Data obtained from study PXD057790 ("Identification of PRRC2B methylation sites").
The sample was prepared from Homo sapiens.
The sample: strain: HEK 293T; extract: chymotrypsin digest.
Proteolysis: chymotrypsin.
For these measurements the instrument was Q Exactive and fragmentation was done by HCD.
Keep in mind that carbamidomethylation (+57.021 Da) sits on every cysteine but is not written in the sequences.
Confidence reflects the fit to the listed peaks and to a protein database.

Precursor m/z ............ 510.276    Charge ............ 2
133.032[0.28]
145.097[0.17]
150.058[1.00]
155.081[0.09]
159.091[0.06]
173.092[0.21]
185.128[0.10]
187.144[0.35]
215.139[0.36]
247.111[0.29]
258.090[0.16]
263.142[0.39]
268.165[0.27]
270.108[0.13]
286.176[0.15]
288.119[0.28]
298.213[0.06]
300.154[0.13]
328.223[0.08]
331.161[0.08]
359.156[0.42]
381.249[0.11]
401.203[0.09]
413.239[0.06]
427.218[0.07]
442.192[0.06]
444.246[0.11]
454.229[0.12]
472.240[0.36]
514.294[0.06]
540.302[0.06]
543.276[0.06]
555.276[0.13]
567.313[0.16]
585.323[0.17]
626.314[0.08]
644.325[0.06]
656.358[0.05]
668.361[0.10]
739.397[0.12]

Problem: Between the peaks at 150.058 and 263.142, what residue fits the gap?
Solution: That is a gap of 113.084, so it matches leucine or isoleucine (L/I) (residue mass 113.084).

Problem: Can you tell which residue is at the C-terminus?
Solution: It is methionine (M).

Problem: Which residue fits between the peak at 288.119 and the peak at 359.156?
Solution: Gap: 71.037 | Match: alanine (A) | Residue mass: 71.037

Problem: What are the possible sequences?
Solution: ATDAILATLM (99%)

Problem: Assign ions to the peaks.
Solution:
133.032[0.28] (n/a)
145.097[0.17] (a2)
150.058[1.00] (y1)
155.081[0.09] (b2-H2O)
159.091[0.06] (n/a)
173.092[0.21] (b2)
185.128[0.10] (internal AI)
187.144[0.35] (internal TL-CO)
215.139[0.36] (internal TL)
247.111[0.29] (n/a)
258.090[0.16] (n/a)
263.142[0.39] (y2)
268.165[0.27] (internal LAT-H2O)
270.108[0.13] (b3-H2O)
286.176[0.15] (internal LAT)
288.119[0.28] (b3)
298.213[0.06] (internal AIL)
300.154[0.13] (internal DAI)
328.223[0.08] (n/a)
331.161[0.08] (a4)
359.156[0.42] (b4)
381.249[0.11] (n/a)
401.203[0.09] (internal TDAI)
413.239[0.06] (internal DAIL)
427.218[0.07] (n/a)
442.192[0.06] (n/a)
444.246[0.11] (a5)
454.229[0.12] (b5-H2O)
472.240[0.36] (b5)
514.294[0.06] (n/a)
540.302[0.06] (n/a)
543.276[0.06] (n/a)
555.276[0.13] (n/a)
567.313[0.16] (b6-H2O)
585.323[0.17] (b6)
626.314[0.08] (n/a)
644.325[0.06] (n/a)
656.358[0.05] (b7)
668.361[0.10] (n/a)
739.397[0.12] (b8-H2O)

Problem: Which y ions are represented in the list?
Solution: y1 and y2.

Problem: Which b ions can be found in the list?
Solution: b2, b3, b4, b5, b6 and b7.

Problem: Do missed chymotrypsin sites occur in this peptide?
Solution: After L6 and L9; 2 in total.

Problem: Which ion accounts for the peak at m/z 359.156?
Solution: The ion b4 accounts for m/z 359.156: the first 4 residues (ATDA), charge 1+.